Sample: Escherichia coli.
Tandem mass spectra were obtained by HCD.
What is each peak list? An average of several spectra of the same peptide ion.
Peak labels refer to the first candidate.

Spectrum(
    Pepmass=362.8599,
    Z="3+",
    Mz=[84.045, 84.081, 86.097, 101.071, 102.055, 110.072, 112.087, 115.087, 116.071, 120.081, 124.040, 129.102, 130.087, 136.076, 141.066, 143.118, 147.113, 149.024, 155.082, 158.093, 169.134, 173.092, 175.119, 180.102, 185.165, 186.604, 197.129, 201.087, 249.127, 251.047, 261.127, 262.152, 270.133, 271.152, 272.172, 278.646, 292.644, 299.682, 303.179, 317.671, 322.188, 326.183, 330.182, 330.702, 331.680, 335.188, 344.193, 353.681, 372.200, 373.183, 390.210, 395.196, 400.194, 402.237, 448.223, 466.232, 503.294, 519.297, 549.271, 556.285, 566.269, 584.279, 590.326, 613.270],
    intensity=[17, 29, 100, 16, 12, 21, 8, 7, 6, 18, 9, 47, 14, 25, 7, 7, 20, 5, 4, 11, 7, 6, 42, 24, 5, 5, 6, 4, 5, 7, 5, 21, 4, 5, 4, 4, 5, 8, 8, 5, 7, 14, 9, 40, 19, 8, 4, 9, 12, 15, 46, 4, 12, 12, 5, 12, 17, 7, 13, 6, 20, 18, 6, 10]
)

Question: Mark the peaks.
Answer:
y1 +R 175.119
y2 +S 262.152
y3 +Q 390.210
y4 +L 503.294
y5 +S 590.326
y6 2+ +P 344.193
b3 +GGR 271.152
b4 +E 400.194
b5 2+ +P 249.127
b6 +S 584.279
b6 2+ 292.644
y1-NH3 158.093
y3-H2O 372.200
y3-NH3 373.183
y3-H2O 2+ 186.604
y6-H2O 2+ 335.188
b6-H2O 566.269
a6 556.285
imm. E-H2O 84.045
imm. L/I 86.097
imm. Q 101.071
imm. E 102.055
imm. R-NH3 112.087

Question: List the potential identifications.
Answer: GGREPSLQSR
Match confidence: 0.99

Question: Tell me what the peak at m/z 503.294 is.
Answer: You are looking at y4 at m/z 503.294, which corresponds to the last 4 residues (LQSR), charge 1+.

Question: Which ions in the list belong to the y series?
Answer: y1, y2, y3, y4, y5 and y6.

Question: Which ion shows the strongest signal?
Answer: It is imm. L/I at m/z 86.097: the immonium ion of leucine or isoleucine.

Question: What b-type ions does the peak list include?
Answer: b3, b4, b5 and b6.